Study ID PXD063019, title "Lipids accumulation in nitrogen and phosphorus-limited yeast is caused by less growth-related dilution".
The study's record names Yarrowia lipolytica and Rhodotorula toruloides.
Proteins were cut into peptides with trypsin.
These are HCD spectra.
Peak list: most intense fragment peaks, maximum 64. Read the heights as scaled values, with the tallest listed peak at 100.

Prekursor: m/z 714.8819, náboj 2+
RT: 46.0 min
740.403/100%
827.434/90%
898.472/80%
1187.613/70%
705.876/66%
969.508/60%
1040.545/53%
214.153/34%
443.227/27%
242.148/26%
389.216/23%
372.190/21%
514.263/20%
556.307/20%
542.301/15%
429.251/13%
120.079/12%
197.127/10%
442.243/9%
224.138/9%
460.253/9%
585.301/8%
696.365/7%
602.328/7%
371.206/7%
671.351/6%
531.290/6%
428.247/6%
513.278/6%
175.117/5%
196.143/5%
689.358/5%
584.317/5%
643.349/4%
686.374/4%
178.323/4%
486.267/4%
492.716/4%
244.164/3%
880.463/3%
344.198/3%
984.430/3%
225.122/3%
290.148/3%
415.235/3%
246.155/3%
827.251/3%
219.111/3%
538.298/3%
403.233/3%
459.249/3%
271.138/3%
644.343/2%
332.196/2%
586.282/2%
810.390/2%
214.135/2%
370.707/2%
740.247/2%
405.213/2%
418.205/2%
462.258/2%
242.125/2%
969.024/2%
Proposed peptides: {"QLFAAASPTPQAAR": "99%"}
Theoretical neutral mass: 1427.7521 Da
Mass error: -2.0 ppm
Bond coverage: 10 of 13
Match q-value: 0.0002
Precursor neutral mass: 1427.749 Da
Residues whose order the peaks leave open: Q1-L2, P10-A12
Matched peaks: {"175.117": "y1 +R", "246.155": "y2 +A", "542.301": "y5 +PQA", "643.349": "y6 +T", "740.403": "y7 +P", "370.707": "y7++", "827.434": "y8 +S", "898.472": "y9 +A", "969.508": "y10 +A", "1040.545": "y11 +A", "1187.613": "y12 +F", "242.148": "b2 +QL", "389.216": "b3 +F", "460.253": "b4 +A", "531.290": "b5 +A", "602.328": "b6 +A", "689.358": "b7 +S", "405.213": "y8-H2O++", "880.463": "y9-H2O", "224.138": "b2-H2O", "225.122": "b2-NH3", "371.206": "b3-H2O", "372.190": "b3-NH3", "442.243": "b4-H2O", "443.227": "b4-NH3", "513.278": "b5-H2O", "514.263": "b5-NH3", "584.317": "b6-H2O", "585.301": "b6-NH3", "671.351": "b7-H2O", "214.153": "a2", "705.876": "prec-H2O++", "219.111": "int. FA", "271.138": "int. QAA", "290.148": "int. FAA", "332.196": "int. LFA", "403.233": "int. LFAA", "120.079": "immonium F"}